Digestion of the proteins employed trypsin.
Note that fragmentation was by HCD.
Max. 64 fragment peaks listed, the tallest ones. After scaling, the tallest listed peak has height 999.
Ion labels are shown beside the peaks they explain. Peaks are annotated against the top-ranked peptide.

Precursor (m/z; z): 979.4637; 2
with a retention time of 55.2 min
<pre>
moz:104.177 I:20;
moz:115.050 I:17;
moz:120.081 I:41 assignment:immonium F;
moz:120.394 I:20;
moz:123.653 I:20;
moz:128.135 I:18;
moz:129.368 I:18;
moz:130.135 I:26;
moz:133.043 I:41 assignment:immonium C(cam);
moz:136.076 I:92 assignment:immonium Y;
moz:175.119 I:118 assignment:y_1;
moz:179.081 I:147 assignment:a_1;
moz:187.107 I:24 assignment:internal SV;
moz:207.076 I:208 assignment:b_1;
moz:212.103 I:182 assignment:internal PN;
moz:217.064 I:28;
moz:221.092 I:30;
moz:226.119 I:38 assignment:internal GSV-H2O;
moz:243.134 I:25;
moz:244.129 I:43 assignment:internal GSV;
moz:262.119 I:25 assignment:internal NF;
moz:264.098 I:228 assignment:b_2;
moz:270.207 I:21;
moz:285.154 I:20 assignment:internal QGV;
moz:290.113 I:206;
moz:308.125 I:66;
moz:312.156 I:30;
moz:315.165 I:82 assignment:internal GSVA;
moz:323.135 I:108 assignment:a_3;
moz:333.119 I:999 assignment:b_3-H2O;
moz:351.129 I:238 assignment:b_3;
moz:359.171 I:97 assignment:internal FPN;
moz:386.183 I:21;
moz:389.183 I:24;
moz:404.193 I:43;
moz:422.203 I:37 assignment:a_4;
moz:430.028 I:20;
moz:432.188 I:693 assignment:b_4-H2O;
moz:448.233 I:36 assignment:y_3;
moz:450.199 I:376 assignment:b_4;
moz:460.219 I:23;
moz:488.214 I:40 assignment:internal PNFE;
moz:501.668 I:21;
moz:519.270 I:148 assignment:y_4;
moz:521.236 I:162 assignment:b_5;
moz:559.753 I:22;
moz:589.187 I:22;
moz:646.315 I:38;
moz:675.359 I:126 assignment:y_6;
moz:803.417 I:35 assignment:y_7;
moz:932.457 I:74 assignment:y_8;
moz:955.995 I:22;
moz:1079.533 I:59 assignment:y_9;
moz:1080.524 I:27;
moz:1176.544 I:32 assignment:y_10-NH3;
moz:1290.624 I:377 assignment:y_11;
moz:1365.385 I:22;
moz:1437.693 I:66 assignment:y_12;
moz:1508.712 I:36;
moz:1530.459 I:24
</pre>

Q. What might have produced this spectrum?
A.
  (carb)-YGSVAFPNFEQGVAC(cam)LR, probability 0.99

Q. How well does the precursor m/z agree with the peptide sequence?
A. The error is -1.2 ppm, given a calculated m/z of 979.4649.

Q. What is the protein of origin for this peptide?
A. Alkyldihydroxyacetonephosphate synthase, peroxisomal (AGPS, O00116), residues 390 to 406.

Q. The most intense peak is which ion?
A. m/z 333.119 is b_3-H2O: the first 3 residues (YGS), charge 1+ after loss of water.

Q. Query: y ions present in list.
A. y1, y3, y4, y6, y7, y8, y9, y11 and y12.